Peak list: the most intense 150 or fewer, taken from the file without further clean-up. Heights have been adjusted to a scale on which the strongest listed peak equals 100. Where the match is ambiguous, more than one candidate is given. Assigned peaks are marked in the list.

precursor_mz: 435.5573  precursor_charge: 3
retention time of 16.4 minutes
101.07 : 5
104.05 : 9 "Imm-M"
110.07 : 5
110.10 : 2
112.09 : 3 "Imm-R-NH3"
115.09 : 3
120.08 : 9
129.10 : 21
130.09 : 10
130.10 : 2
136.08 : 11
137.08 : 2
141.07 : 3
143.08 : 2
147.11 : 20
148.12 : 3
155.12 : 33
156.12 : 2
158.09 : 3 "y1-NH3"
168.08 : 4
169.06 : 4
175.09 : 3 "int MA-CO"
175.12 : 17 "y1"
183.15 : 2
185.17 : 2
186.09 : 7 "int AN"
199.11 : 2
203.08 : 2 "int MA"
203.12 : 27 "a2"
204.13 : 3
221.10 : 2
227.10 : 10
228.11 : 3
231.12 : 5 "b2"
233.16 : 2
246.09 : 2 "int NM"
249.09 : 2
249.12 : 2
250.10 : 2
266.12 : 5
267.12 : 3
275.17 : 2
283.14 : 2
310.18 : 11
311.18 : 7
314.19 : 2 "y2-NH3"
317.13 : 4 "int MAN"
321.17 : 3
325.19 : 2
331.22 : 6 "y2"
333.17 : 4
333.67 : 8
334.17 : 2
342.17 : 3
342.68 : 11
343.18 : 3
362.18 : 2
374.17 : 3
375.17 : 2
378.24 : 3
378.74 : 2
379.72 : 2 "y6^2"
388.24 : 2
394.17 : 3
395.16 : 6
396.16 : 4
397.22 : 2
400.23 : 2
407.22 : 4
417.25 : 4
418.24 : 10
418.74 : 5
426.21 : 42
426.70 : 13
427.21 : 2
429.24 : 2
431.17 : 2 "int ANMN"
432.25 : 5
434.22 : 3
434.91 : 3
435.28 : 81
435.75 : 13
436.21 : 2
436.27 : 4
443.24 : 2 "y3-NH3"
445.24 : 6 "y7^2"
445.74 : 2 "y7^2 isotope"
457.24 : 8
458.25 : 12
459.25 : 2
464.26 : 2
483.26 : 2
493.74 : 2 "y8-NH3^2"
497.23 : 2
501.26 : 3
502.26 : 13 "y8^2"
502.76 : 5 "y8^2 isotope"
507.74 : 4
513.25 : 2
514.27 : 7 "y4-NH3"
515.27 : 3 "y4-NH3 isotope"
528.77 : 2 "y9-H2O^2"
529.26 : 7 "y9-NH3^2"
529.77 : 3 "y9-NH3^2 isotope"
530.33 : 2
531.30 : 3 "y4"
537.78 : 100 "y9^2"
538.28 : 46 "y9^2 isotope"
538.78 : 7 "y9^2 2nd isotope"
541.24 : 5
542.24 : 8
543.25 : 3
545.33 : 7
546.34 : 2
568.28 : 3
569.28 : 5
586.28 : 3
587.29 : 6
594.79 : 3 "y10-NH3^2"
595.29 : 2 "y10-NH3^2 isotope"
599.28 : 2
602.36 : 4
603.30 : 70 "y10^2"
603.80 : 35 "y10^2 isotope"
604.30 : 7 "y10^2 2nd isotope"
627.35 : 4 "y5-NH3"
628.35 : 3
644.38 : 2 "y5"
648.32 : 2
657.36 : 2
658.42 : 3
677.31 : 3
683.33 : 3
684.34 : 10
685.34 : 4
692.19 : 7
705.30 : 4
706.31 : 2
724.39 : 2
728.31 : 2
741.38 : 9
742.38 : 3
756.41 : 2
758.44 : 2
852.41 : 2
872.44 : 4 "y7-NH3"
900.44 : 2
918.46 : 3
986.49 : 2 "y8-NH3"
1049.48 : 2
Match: VMANMNIAERR (confidence 99%)
Modified residues: none | Precursor error: +0.9 ppm | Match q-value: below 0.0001 | Source protein: Type II secretion system protein E (Amuc_1585, B2ULL8) | Position in protein: 230-240 | Organism: Akkermansia muciniphila | Residues the ladder does not order: A8-E9

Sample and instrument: Organism(s): Akkermansia muciniphila ATCC BAA-835. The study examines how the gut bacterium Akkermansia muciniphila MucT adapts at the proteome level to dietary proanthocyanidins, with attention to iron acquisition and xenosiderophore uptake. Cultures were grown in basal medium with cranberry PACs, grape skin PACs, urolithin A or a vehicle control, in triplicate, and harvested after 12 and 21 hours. Sample conditions: strain: MucT (ATCC BAA-835); material: cells; medium: basal medium; treatment: vehicle control; time: 21 h. Digest: trypsin. The measurements used Orbitrap Exploris 480 as the mass spectrometer and HCD for fragmentation.